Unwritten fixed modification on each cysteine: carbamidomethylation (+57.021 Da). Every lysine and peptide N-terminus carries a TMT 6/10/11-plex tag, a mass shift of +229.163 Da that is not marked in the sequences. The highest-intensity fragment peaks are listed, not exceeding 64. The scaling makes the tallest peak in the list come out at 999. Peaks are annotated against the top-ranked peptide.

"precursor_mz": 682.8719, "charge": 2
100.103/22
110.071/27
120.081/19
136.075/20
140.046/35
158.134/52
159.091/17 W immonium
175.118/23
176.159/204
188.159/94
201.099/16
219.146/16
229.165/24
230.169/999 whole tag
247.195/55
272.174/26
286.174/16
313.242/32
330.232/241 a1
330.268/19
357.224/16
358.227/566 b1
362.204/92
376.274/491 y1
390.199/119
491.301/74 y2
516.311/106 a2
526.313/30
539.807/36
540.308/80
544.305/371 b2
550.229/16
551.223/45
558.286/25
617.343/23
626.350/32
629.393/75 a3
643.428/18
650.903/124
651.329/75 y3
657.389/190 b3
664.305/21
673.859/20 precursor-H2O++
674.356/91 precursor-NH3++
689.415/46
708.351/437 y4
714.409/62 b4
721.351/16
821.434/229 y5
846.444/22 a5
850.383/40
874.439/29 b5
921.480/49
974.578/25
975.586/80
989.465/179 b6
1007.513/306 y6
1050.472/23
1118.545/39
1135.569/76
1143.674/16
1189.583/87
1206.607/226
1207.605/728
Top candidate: QWIGCDK, very high
Modified residues: only the fixed ones; Formula: C55[13C]8H99N13[15N]2O16S; Intensity explained: 62%; Backbone bonds with an ion: 6 of 6; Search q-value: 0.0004

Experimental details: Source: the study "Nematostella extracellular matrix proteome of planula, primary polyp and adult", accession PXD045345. Sample organism: Nematostella vectensis. Conditions of this sample: material: decellularized mesoglea (extracellular matrix). Protease used: trypsin. The instrument was Q Exactive.